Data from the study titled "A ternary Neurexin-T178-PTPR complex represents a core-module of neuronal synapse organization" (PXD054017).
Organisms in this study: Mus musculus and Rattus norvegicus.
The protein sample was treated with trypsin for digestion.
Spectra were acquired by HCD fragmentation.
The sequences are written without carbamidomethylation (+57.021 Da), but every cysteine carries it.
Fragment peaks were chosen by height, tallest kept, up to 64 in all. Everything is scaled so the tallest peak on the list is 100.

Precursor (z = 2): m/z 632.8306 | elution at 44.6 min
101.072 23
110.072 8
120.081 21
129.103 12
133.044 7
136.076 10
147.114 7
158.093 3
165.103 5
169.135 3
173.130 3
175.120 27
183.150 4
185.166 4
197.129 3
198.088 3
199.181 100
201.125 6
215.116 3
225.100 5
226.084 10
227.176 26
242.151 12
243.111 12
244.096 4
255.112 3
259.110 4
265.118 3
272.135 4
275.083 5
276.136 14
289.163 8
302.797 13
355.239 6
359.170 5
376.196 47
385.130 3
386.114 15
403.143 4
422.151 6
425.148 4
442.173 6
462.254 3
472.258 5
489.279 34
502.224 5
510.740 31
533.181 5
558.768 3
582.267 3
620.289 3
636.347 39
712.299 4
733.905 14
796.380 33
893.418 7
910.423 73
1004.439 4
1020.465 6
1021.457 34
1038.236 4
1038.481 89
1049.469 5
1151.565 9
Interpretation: IIQNCFLSNR
ID confidence: 0.99
Mods: only the fixed ones
Formula: C54H89N17O16S
Calculated mass: 1263.6394 Da
Precursor mass error: +5.7 ppm
Share of listed intensity explained: 76%
Bond coverage: 9 of 9
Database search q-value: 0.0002
Precursor neutral mass: 1263.647 Da
Order not shown by the fragments: none
Assigned peaks:
101.072 23 Imm-Q
110.072 8 none
120.081 21 Imm-F
129.103 12 none
133.044 7 Imm-C(cam)
136.076 10 none
147.114 7 none
158.093 3 y1-NH3
165.103 5 none
169.135 3 none
173.130 3 int(LS-CO)
175.120 27 y1
183.150 4 none
185.166 4 none
197.129 3 none
198.088 3 none
199.181 100 a2
201.125 6 int(LS)
215.116 3 int(QN-CO)
225.100 5 none
226.084 10 none
227.176 26 b2
242.151 12 int(IQ)
243.111 12 int(QN)
244.096 4 none
255.112 3 none
259.110 4 none
265.118 3 none
272.135 4 y2-NH3
275.083 5 int(NC)
276.136 14 none
289.163 8 y2
302.797 13 none
355.239 6 b3
359.170 5 y3-NH3
376.196 47 y3
385.130 3 none
386.114 15 none
403.143 4 int(QNC)
422.151 6 int(NCF)
425.148 4 none
442.173 6 none
462.254 3 none
472.258 5 none
489.279 34 y4
502.224 5 none
510.740 31 y8-H2O²⁺
533.181 5 none
558.768 3 none
582.267 3 none
620.289 3 none
636.347 39 y5
712.299 4 none
733.905 14 none
796.380 33 y6
893.418 7 none
910.423 73 y7
1004.439 4 none
1020.465 6 y8-H2O
1021.457 34 y8-NH3
1038.236 4 none
1038.481 89 y8
1049.469 5 none
1151.565 9 y9